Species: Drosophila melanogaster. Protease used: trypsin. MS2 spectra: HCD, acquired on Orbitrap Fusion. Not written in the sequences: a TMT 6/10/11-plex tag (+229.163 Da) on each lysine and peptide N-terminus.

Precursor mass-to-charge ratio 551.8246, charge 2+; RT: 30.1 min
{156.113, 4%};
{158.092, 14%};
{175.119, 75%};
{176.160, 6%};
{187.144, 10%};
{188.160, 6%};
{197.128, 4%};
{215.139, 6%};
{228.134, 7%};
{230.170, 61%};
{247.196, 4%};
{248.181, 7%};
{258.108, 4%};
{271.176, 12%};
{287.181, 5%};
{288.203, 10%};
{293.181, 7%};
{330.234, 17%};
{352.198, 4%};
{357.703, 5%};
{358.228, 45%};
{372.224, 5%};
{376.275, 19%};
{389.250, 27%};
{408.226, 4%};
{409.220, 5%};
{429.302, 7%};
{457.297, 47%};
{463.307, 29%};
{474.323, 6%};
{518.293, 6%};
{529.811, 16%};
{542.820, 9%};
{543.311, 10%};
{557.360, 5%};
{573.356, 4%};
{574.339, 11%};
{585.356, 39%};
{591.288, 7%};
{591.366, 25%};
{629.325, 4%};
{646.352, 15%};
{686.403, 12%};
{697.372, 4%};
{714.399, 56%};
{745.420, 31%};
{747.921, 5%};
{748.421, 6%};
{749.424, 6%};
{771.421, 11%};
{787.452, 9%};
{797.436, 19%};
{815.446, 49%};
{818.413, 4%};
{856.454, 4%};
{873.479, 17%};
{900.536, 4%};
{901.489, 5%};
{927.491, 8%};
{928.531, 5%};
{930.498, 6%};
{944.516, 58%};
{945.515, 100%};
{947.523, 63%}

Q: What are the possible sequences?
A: QVQETIR [0.99]

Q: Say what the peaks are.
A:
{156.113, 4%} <?>;
{158.092, 14%} <y1-NH3>;
{175.119, 75%} <y1>;
{176.160, 6%} <?>;
{187.144, 10%} <int TI-CO>;
{188.160, 6%} <?>;
{197.128, 4%} <int TI-H2O>;
{215.139, 6%} <int TI>;
{228.134, 7%} <int VQ>;
{230.170, 61%} <intact tag>;
{247.196, 4%} <?>;
{248.181, 7%} <?>;
{258.108, 4%} <int QE>;
{271.176, 12%} <y2-NH3>;
{287.181, 5%} <?>;
{288.203, 10%} <y2>;
{293.181, 7%} <?>;
{330.234, 17%} <a1>;
{352.198, 4%} <?>;
{357.703, 5%} <?>;
{358.228, 45%} <b1>;
{372.224, 5%} <y3-NH3>;
{376.275, 19%} <?>;
{389.250, 27%} <y3>;
{408.226, 4%} <?>;
{409.220, 5%} <?>;
{429.302, 7%} <a2>;
{457.297, 47%} <b2>;
{463.307, 29%} <?>;
{474.323, 6%} <?>;
{518.293, 6%} <y4>;
{529.811, 16%} <?>;
{542.820, 9%} <prec-H2O^2>;
{543.311, 10%} <prec-NH3^2>;
{557.360, 5%} <a3>;
{573.356, 4%} <?>;
{574.339, 11%} <?>;
{585.356, 39%} <b3>;
{591.288, 7%} <?>;
{591.366, 25%} <?>;
{629.325, 4%} <y5-NH3>;
{646.352, 15%} <y5>;
{686.403, 12%} <a4>;
{697.372, 4%} <b4-NH3>;
{714.399, 56%} <b4>;
{745.420, 31%} <y6>;
{747.921, 5%} <?>;
{748.421, 6%} <?>;
{749.424, 6%} <?>;
{771.421, 11%} <?>;
{787.452, 9%} <a5>;
{797.436, 19%} <b5-H2O>;
{815.446, 49%} <b5>;
{818.413, 4%} <?>;
{856.454, 4%} <?>;
{873.479, 17%} <?>;
{900.536, 4%} <a6>;
{901.489, 5%} <?>;
{927.491, 8%} <?>;
{928.531, 5%} <b6>;
{930.498, 6%} <?>;
{944.516, 58%} <?>;
{945.515, 100%} <?>;
{947.523, 63%} <?>

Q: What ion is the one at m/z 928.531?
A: Ion: b6. m/z: 928.531. Corresponds to the first 6 residues (QVQETI), charge 1+.

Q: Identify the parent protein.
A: Enhancer of mRNA-decapping protein 4 homolog (Ge-1, Q9VKK1), residues 1185 to 1191.

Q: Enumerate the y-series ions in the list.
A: y1, y2, y3, y4, y5 and y6.

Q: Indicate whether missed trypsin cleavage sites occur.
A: None.